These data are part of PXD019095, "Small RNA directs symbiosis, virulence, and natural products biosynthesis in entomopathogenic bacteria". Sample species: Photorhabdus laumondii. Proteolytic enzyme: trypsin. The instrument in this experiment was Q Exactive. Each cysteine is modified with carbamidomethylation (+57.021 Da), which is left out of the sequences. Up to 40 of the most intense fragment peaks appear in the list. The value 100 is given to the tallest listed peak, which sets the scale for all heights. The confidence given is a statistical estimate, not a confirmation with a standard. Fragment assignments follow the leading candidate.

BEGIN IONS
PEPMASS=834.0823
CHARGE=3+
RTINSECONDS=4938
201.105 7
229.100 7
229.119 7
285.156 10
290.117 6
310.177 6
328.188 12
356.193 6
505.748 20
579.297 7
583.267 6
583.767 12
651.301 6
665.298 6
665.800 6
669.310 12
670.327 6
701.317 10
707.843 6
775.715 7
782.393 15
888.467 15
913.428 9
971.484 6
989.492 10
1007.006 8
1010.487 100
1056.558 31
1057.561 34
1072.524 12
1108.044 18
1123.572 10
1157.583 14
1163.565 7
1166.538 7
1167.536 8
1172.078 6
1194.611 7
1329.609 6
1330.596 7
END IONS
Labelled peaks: 310.177 y2 +YK, 669.310 y5 +TEE, 782.393 y6 +L, 913.428 y7 +M, 1010.487 y8 +P, 505.748 y8^2, 1123.572 y9 +I, 1194.611 y10 +A, 229.119 b2 +LD, 328.188 b3 +V, 989.492 b9, 651.301 y5-H2O, 971.484 b9-H2O, 1157.583 b11-H2O, 201.105 PM-CO internal, 229.100 PM internal, 290.117 SMA internal, 701.317 PMLTEE internal
Possible sequences: {"LDVINDFTAVSMAIPMLTEEYK": "confident"}
Formula: C112H178N24O36S2
Calculated mass: 2499.2277 Da
Intensity explained: 53%
Bonds covered: 10 of 21
Protein match: Glucokinase (glk, Q7N6Y0)
Organism: Photorhabdus laumondii